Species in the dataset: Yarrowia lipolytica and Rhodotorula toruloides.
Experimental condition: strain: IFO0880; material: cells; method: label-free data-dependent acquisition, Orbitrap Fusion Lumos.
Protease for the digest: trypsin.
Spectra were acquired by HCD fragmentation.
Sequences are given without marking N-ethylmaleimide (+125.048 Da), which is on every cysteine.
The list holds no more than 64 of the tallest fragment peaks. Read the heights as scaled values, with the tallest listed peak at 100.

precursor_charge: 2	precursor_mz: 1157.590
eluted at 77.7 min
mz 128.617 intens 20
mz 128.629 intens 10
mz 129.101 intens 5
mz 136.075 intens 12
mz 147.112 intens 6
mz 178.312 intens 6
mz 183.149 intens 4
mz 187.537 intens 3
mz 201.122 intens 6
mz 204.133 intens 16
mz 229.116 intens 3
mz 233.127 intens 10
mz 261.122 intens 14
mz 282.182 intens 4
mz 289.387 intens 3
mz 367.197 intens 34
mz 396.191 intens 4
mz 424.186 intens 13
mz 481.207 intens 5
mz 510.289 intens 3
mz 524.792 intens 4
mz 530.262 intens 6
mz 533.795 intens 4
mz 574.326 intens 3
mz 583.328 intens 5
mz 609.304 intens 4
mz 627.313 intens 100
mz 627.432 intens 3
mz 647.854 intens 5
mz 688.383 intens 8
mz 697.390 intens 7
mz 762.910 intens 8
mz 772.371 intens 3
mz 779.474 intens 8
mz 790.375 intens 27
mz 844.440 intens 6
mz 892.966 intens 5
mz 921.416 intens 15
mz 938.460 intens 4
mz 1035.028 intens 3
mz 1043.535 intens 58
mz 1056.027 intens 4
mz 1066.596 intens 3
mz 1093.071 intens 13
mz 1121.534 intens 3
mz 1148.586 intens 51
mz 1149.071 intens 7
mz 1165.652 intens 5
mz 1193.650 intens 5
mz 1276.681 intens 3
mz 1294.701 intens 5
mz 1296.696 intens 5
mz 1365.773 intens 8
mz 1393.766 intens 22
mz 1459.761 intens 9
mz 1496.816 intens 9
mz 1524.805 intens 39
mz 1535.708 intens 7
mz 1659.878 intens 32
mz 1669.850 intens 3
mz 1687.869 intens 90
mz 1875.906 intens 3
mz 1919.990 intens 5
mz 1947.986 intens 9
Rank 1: EVPIAIRPTSETVMYPYYGK (almost certain)
Mods: none; Calculated mass: 2313.1715 Da; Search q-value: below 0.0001; Measured neutral mass: 2313.165 Da
Fragment annotation: y1 = 147.112; y2 = 204.133; y3 = 367.197; y4 = 530.262; y5 = 627.313; y6 = 790.375; y7 = 921.416; y9 = 1121.534; y13 = 1535.708; y16 = 1875.906; y16++ = 938.460; y18++ = 1043.535; y19++ = 1093.071; b2 = 229.116; b5 = 510.289; b7 = 779.474; b11 = 1193.650; b12 = 1294.701; b12++ = 647.854; b13 = 1393.766; b13++ = 697.390; b14 = 1524.805; b14++ = 762.910; b15 = 1687.869; b15++ = 844.440; b16++ = 892.966; b17 = 1947.986; b18++ = 1056.027; y1-H2O = 129.101; y18-NH3++ = 1035.028; b12-H2O = 1276.681; b13-H2O++ = 688.383; b15-H2O = 1669.850; a2 = 201.122; a11 = 1165.652; a13 = 1365.773; a14 = 1496.816; a15 = 1659.878; a17 = 1919.990; precursor-H2O++ = 1148.586; precursor-NH3++ = 1149.071; int. YP-CO = 233.127; int. YP = 261.122; int. PIA = 282.182; int. YPY = 424.186; int. PYYG = 481.207; Imm-Y = 136.075